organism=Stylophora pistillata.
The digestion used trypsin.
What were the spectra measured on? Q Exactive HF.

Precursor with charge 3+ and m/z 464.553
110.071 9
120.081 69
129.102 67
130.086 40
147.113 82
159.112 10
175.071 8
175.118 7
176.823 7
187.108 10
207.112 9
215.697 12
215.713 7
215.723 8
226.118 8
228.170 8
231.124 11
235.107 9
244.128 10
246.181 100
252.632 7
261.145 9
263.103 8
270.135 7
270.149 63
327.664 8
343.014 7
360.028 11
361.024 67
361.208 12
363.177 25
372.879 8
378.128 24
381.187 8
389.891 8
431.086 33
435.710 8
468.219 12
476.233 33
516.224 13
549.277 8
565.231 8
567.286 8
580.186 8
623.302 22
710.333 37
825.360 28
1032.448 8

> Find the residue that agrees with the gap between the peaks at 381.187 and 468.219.
A gap of 87.032 fits serine (S), residue mass 87.032.

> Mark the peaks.
y2 246.18 | y1 147.11 | immonium F 120.08 | y1-H2O 129.10 | y1-NH3 130.09 | y6 710.33 | y4 476.23 | y7 825.36 | b3-H2O 363.18 | int. FDD 378.13 | y5 623.30 | b9(2+) 516.22 | b4 468.22 | y3 361.21 | int. SV 187.11 | int. SV-CO 159.11 | b2 244.13 | immonium H 110.07 | int. SF-CO 207.11 | int. SF 235.11 | b2-H2O 226.12 | b3 381.19 | b5-H2O 549.28 | y2-H2O 228.17 | b5 567.29 | int. FD 263.10

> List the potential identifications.
* DKHSVDSFDDVK (99%)